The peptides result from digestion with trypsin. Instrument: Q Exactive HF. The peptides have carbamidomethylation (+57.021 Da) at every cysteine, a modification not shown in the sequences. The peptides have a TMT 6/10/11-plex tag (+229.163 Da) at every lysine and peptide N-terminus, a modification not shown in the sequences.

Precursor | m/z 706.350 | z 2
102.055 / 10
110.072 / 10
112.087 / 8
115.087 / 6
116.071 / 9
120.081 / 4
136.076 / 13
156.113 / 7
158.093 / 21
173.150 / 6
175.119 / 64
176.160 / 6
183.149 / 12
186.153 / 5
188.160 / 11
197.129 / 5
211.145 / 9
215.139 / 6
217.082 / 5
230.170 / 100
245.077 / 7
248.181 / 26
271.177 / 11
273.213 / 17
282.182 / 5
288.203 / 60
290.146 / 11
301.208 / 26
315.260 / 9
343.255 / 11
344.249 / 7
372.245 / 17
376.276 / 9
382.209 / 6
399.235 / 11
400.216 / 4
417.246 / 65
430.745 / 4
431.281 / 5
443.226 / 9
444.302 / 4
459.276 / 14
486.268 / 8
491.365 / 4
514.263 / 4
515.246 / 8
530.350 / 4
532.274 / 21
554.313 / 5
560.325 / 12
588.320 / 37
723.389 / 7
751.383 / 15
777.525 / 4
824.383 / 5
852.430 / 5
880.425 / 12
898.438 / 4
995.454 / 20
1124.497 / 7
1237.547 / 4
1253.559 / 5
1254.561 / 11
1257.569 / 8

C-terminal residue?
Arginine (R).

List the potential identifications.
AASEYEN[+0.9840]EIR
Estimated probability: 99%

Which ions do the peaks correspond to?
imm(E) 102.055
imm(R-17) 112.087
imm(Y) 136.076
y1-17 158.093
y1 175.119
int. SE 217.082
cleaved tag 230.170
int. EN[+0.9840] 245.077
y2-17 271.177
a1 273.213
y2 288.203
b1 301.208
a2 344.249
b2 372.245
y3-18 399.235
y3-17 400.216
y3 417.246
a3 431.281
b3 459.276
y4-18 514.263
y4-17 515.246
y4 532.274
a4 560.325
b4 588.320
a5 723.389
b5 751.383
y6 824.383
a6 852.430
b6 880.425
b7 995.454
b8 1124.497